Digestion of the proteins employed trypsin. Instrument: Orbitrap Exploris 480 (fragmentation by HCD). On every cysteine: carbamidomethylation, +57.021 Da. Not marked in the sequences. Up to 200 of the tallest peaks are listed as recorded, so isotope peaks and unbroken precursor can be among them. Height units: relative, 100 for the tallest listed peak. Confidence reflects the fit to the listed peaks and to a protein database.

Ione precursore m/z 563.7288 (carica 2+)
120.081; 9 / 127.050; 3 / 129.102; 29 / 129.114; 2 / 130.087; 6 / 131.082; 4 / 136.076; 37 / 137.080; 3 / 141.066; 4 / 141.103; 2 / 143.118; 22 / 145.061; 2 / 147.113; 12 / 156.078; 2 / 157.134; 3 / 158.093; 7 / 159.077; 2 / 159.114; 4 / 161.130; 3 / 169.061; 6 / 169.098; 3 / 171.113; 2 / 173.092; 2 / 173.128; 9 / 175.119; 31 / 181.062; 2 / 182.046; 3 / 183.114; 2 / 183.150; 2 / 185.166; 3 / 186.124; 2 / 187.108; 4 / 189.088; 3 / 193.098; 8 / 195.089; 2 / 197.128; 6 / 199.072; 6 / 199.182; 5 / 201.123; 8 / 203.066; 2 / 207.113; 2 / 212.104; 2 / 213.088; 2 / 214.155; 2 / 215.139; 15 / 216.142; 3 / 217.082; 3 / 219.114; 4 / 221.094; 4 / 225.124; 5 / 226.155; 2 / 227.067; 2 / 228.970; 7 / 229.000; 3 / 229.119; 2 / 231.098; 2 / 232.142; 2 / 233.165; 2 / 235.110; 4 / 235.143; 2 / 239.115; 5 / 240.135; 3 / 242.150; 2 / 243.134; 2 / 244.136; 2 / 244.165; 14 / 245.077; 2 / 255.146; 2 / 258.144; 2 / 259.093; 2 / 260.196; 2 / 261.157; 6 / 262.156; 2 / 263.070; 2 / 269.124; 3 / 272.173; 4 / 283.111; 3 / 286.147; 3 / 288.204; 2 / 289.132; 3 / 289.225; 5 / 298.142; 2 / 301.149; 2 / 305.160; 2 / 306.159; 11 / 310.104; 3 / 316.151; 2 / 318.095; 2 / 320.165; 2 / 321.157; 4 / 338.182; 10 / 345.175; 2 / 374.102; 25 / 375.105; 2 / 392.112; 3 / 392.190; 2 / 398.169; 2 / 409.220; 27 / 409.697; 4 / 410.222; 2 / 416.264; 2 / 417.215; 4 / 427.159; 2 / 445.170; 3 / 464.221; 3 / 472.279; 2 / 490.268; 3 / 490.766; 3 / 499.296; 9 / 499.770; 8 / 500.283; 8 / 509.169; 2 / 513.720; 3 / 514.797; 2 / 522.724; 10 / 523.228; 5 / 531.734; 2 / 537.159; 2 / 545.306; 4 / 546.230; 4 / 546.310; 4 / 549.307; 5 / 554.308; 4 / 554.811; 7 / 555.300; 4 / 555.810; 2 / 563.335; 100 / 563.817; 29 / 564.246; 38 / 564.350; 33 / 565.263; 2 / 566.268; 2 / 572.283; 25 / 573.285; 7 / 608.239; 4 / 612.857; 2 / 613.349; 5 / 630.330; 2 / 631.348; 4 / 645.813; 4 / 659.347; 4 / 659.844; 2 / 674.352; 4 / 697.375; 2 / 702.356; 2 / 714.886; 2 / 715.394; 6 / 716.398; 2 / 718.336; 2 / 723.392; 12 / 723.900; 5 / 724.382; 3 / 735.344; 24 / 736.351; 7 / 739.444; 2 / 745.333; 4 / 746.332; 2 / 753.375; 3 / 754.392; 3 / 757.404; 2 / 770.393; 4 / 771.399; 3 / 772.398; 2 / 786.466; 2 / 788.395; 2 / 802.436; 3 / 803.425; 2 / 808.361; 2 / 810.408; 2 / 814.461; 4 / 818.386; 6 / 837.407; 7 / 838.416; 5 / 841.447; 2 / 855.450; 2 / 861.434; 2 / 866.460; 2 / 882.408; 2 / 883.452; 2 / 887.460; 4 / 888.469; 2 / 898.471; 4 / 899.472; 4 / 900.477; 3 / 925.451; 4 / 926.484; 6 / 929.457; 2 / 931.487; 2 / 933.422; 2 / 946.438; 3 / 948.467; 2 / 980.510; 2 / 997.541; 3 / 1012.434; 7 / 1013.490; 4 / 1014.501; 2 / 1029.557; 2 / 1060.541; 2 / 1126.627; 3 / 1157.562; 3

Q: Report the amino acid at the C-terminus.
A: Arginine, R.

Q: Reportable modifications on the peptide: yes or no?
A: Yes. On the peptide: oxidation on M3.

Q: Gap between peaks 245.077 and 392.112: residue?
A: For a gap of 147.035, the match is methionine (M) with oxidation, with residue mass 147.035.

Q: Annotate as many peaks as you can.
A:
- y(1) +R, 175.119
- y(2) +Y, 338.182
- y(3) +A, 409.220
- y(4) +Y, 572.283
- y(5) +Y, 735.344
- b(2) +ED, 245.077
- b(3) +M[+15.9949], 392.112
- y(1)-NH3, 158.093
- y(2)-NH3, 321.157
- y(3)-NH3, 392.190
- y(6)-CH4SO, 818.386
- b(2)-H2O, 227.067
- b(3)-H2O, 374.102
- a(2), 217.082
- p-CH4SO++, 531.734
- int. YYA, 398.169
- imm R, 129.114
- imm Y, 136.076
- imm Y isotope, 137.080
- b(3)-H2O isotope, 375.105
- y(3) isotope, 410.222
- y(4) isotope, 573.285
- y(5) isotope, 736.351

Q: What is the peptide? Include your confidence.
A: EDM[+15.9949]YYAYR
Chance of being right: 98%

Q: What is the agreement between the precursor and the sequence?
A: The computed m/z is 563.7291; the error is therefore -0.6 ppm.

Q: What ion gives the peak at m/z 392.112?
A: m/z 392.112: b(3), the first 3 residues (EDM), charge 1+.